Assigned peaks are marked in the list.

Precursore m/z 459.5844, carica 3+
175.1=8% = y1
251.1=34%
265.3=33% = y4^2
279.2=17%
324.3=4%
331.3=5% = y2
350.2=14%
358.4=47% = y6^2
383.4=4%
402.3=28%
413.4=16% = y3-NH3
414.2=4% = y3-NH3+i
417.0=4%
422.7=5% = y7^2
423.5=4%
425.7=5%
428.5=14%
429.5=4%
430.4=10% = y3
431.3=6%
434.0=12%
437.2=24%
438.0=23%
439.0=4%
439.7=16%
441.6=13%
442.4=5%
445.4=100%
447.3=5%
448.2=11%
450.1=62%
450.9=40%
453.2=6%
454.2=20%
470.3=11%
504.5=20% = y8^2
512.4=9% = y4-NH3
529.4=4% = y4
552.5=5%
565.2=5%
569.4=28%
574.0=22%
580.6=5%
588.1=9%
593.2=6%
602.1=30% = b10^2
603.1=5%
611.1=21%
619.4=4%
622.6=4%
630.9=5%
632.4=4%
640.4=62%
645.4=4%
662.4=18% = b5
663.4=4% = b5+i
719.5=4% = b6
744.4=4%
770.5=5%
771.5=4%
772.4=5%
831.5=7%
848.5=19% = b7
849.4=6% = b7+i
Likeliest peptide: [+43.0058]-GIRYEGEVVRR (70%)
Precursor neutral mass: 1375.731 Da

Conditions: Origin (species): Bacillus subtilis subsp. subtilis str. 168. Sample conditions: strain: 168 trp+; material: cells; extract: Lys-C digest; method: LTQ Orbitrap Elite, CID. Fragment ions were generated by CID. Fragment masses are of low resolution, good to about 0.5 m/z.